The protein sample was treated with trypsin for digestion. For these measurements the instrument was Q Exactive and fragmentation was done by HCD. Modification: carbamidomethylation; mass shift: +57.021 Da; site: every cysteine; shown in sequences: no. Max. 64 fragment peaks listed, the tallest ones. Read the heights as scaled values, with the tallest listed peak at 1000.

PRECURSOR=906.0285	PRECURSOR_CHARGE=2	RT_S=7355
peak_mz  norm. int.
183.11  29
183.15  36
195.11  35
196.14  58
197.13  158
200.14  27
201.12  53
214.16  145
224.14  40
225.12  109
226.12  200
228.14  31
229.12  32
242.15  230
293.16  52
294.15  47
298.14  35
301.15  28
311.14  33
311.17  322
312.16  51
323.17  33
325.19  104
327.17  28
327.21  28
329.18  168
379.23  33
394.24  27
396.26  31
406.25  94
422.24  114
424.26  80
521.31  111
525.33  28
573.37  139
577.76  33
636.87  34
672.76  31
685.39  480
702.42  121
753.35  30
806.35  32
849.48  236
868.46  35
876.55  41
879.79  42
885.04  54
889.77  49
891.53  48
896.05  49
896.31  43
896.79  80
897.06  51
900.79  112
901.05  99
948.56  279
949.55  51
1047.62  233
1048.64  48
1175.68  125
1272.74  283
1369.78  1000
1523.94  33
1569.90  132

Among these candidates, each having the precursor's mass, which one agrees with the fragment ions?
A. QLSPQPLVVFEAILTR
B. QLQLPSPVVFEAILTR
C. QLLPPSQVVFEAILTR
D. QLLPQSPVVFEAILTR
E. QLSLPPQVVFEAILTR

QLSLPPQVVFEAILTR, choice E. Match counts for b and y ions: 8 for A, 7 for B, 8 for C, 7 for D and 13 for E.

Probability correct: 99%
Labelled peaks: 183.11 [internal LS-H2O], 195.11 [internal PP], 200.14 [internal QV-CO], 201.12 [internal LS], 214.16 [a2], 224.14 [b2-H2O], 225.12 [b2-NH3], 226.12 [internal PQ], 228.14 [internal QV], 242.15 [b2], 311.17 [b3-H2O], 312.16 [b3-NH3], 323.17 [internal PPQ], 325.19 [internal PQV], 327.21 [internal QVV], 329.18 [b3], 422.24 [internal PPQV], 424.26 [b4-H2O], 521.31 [b5-H2O], 573.37 [y5], 636.87 [y11^2+], 685.39 [y12^2+], 702.42 [y6], 849.48 [y7], 948.56 [y8], 1047.62 [y9], 1175.68 [y10], 1272.74 [y11], 1369.78 [y12], 1569.90 [y14]